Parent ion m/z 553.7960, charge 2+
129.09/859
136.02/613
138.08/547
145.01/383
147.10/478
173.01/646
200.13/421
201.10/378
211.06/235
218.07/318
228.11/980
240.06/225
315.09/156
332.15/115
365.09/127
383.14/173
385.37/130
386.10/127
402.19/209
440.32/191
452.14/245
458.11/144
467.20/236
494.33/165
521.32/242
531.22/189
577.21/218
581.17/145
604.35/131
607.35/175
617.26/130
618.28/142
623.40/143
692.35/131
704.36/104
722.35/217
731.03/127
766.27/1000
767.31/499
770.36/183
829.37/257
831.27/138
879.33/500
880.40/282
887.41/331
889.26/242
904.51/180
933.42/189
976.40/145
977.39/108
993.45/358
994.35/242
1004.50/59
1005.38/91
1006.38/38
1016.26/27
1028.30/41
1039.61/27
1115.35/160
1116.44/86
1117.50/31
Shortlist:
#1 INIGQEYAAK (0.99)
Modifications: none; Chemical formula: C49H79N13O16; Precursor mass error: +0.6 ppm; Matched intensity: 51%; Backbone bonds with an ion: 7 of 9; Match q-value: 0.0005
What each peak is:
m/z 129.09: y1-H2O
m/z 136.02: Imm-Y
m/z 147.10: y1
m/z 200.13: a2 or y2-H2O
m/z 211.06: b2-NH3
m/z 218.07: y2
m/z 228.11: b2
m/z 440.32: y8²⁺
m/z 452.14: y4
m/z 581.17: y5
m/z 766.27: y7
m/z 767.31: y7 iso1
m/z 879.33: y8
m/z 880.40: y8 iso1
m/z 889.26: b8
m/z 976.40: y9-NH3
m/z 977.39: y9-NH3 iso1
m/z 993.45: y9
m/z 994.35: y9 iso1

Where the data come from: Sample species: Xenopus laevis. Conditions of this sample: material: egg extract; extract: biotinylated H3.3 N-terminal tail peptide pull-down, streptavidin beads. Digestion: trypsin. The instrument in this experiment was Orbitrap Fusion; ions were fragmented by HCD. Fragments were measured at unit resolution, so match them within 0.5 m/z.